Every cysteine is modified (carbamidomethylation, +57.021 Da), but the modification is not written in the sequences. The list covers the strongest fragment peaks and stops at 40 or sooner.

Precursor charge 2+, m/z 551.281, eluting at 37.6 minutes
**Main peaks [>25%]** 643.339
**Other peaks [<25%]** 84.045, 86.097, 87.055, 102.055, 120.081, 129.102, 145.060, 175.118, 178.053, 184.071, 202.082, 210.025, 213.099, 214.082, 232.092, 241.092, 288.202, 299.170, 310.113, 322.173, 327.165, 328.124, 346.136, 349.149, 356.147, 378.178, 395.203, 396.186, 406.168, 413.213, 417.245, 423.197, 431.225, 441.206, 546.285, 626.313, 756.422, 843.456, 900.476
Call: GGSGSLPEEIR
Match probability: 0.99
Formula: C45H76N14O18
Calculated mass: 1100.5462 Da
Backbone bonds with an ion: 8 of 10
Source protein: Fructose-bisphosphate aldolase (RAM_46720, A0A9R0P7S0)
Organism: Amycolatopsis mediterranei
Observed mass: 1100.547 Da
Specificity: one end was not made by the enzyme
Peak identities:
175.12  y1
288.20  y2
417.25  y3
546.29  y4
643.34  y5
322.17  y5++
756.42  y6
843.46  y7
900.48  y8
202.08  b3
346.14  b5
626.31  y5-NH3
184.07  b3-H2O
241.09  b4-H2O
328.12  b5-H2O
441.21  b6-H2O
87.06  a2
145.06  GS internal
214.08  SGS-H2O internal
232.09  SGS internal
356.15  PEE internal
84.05  imm. E-H2O
86.10  imm. L/I
102.06  imm. E

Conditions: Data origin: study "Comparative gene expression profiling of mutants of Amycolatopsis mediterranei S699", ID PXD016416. The sample was taken from Amycolatopsis mediterranei S699. enzyme=trypsin. Mass spectrometer: Q Exactive.